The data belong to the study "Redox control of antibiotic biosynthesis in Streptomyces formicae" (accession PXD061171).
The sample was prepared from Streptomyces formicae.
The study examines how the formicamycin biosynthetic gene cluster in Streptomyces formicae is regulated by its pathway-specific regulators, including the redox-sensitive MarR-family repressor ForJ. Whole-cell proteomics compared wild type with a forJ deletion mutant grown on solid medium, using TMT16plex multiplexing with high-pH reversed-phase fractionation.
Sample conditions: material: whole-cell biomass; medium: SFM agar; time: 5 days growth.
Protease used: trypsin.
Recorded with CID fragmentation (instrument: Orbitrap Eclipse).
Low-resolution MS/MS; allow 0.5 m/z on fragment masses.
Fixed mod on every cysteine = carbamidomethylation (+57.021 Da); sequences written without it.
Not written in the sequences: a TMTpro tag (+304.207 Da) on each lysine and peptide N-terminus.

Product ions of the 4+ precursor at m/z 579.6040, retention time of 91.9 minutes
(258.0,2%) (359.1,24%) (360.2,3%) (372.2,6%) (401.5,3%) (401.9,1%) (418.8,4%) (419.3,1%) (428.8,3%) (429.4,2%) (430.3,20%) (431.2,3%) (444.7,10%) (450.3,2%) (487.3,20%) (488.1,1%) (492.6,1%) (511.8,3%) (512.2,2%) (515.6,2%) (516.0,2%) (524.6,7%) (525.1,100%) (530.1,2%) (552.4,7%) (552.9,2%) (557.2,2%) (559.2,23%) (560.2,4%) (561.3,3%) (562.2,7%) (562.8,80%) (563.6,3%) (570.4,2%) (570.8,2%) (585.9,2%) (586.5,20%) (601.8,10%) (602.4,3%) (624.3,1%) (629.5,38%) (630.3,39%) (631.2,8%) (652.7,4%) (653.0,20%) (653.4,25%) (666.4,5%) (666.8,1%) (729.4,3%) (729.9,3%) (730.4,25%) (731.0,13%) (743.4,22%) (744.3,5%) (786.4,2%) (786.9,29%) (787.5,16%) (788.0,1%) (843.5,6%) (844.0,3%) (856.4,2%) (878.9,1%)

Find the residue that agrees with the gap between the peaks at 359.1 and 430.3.
Here the gap is 71.2, a match for alanine (A) with its residue mass of 71.0.

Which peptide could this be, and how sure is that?
KVPGIVEQLIAEAPSR, 99%

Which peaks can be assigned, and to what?
630.3 y6, 786.9 b9++, 730.4 b8++, 359.1 y3, 559.2 y5, 743.4 y7, 430.3 y4, 601.8 b6++, 631.2 y6 isotope, 552.4 b5++, 843.5 b10++, 372.2 y7++, 744.3 y7 isotope, 666.4 b7++, 560.2 y5 isotope, 418.8 b2++, 428.8 y8++, 431.2 y4 isotope, 360.2 y3 isotope, 557.2 y10++, 856.4 y8

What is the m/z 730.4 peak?
For m/z 730.4, the assignment is b8++: the first 8 residues (KVPGIVEQ), charge 2+.

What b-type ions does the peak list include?
b2, b5, b6, b7, b8, b9 and b10.

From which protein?
Heparin binding hemagglutinin HbhA (KY5_3754c, A0A291QAW6), residues 33 to 48.